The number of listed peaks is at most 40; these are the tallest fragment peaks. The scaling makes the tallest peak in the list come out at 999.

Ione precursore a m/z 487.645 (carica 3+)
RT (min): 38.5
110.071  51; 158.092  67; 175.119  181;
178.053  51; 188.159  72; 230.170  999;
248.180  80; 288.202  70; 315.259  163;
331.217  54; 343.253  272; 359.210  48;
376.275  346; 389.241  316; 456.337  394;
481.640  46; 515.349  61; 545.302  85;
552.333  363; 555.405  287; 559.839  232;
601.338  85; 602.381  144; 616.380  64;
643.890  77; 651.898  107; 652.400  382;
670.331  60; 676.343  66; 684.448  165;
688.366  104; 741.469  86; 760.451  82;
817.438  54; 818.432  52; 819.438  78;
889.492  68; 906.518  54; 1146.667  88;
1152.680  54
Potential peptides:
  [TMT6plex]-ILVEGTSRK[TMT6plex]	0.99
PTMs: a TMT 6/10/11-plex tag on the N-terminus and a TMT 6/10/11-plex tag on K9; Formula: C59[13C]8H119N15[15N]2O18; Explained intensity: 61%; Backbone bonds with an ion: 6 of 8
Annotated peaks: tag ion at 230.170 | a1 at 315.259 | b1 at 343.253 | y1 at 376.275 | y5^2+ at 389.241 | b2 at 456.337 | prec-H2O^3+ at 481.640 | y2-NH3 at 515.349 | b3 at 555.405 | y8^2+ at 559.839 | y3-NH3 at 602.381 | b4 at 684.448 | b5 at 741.469 | y5-NH3 at 760.451 | y6-NH3 at 889.492 | y6 at 906.518

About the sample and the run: The proteins were cleaved with trypsin.